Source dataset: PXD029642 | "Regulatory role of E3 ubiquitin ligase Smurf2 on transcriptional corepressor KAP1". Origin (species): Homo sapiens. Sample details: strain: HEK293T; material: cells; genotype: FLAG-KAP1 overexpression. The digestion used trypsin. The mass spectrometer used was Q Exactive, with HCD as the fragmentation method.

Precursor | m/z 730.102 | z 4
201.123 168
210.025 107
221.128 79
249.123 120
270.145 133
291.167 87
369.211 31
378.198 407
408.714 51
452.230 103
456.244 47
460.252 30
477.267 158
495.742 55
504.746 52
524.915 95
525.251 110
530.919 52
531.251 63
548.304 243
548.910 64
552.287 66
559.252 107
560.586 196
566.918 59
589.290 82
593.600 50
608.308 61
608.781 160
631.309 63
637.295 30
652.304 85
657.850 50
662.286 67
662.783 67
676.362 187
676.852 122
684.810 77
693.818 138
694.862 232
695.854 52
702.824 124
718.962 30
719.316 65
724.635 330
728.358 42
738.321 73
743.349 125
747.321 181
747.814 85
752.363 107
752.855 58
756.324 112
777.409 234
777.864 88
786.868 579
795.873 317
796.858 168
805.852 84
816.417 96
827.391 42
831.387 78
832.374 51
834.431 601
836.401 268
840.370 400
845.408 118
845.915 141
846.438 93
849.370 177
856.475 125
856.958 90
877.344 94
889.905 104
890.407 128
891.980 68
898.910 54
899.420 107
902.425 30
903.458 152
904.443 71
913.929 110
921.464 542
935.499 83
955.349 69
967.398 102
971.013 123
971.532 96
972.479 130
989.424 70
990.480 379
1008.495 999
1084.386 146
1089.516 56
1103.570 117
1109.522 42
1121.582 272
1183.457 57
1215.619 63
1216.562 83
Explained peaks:
201.12 → internal-TV
291.17 → y3
378.20 → y4
408.71 → y9-H2O 2+
452.23 → y10-H2O 2+
477.27 → y5
495.74 → y11-H2O 2+
504.75 → y11 2+
548.30 → y6
552.29 → y12-H2O 2+
662.29 → b10 2+
662.78 → b10 2+ isotope
676.36 → y7
747.32 → b12-H2O 2+
747.81 → b12-NH3 2+
756.32 → b12 2+
777.41 → y8
796.86 → b13-H2O 2+
805.85 → b13 2+
816.42 → y9-H2O
834.43 → y9
840.37 → b14-H2O 2+
849.37 → b14 2+
889.91 → b15-H2O 2+
890.41 → b15-H2O 2+ isotope
898.91 → b15 2+
899.42 → b15 2+ isotope
903.46 → y10-H2O
904.44 → y10-NH3
921.46 → y10
990.48 → y11-H2O
1008.50 → y11
1103.57 → y12-H2O
1121.58 → y12
Top hit: FC(cam)KYEH(ox)DDIVSTVSVLSSGTQAVSGSK
Reliability: 65%
Lower-ranked matches: other - 35%